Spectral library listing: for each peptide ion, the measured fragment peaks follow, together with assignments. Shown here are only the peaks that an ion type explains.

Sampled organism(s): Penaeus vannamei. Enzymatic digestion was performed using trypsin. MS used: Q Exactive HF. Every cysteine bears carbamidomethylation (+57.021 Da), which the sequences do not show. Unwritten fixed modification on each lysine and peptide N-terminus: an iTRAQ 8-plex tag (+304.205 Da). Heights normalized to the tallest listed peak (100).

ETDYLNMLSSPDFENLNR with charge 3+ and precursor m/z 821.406
102.0552	7.58 immonium E
104.0532	58.54 immonium M
136.0759	53.42 immonium Y
157.0973	7.50 int SP-CO
175.1191	20.10 y1
185.0927	9.68 int SP
213.0867	16.24 int PD
228.1346	20.10 int LN
246.0917	7.78 int NM
289.1602	9.74 y2
434.2540	22.64 b1
502.7437	16.77 y8^2+
516.2897	20.63 y4
645.3287	10.99 y5
650.3284	64.31 b3
792.4002	50.59 y6
813.3934	67.72 b4
907.4288	15.60 y7
926.4769	43.92 b5
1004.4799	67.58 y8
1040.5189	100.00 b6
1091.5135	25.00 y9
1171.5566	28.10 b7
1178.5447	62.84 y10
1291.6233	13.71 y11
Match confidence: 90%

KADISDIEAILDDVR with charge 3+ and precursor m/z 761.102
102.0556	8.07 immonium E
175.1198	19.58 y1
274.1873	100.00 y2
305.2099	11.05 whole tag
369.2585	17.81 b1^2+
389.2132	14.05 y3
404.7775	5.42 b2^2+
462.2905	79.30 b3^2+
504.2387	5.25 y4
518.8288	9.42 b4^2+
562.3510	8.92 b5^2+
617.3241	8.31 y5
619.8623	70.36 b6^2+
676.4038	14.20 b7^2+
730.4124	7.29 y6
740.9261	33.94 b8^2+
776.4442	35.38 b9^2+
801.4464	15.14 y7
832.9890	5.68 b10^2+
930.4858	16.03 y8
1004.5523	9.84 b13^2+
1043.5673	12.28 y9
1158.5886	9.94 y10
1245.6310	10.64 y11
1358.7216	11.48 y12
Match confidence: 99%

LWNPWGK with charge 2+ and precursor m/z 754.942
159.0912	37.68 immonium W
390.2993	15.87 a1
418.2939	100.00 b1
451.3149	57.21 y1
508.3377	33.31 y2
576.3826	12.46 a2
604.3756	19.70 b2
694.4143	12.64 y3
718.4170	59.17 b3
791.4696	64.18 y4
905.5093	21.97 y5
1091.6069	17.30 y6
Match confidence: 99%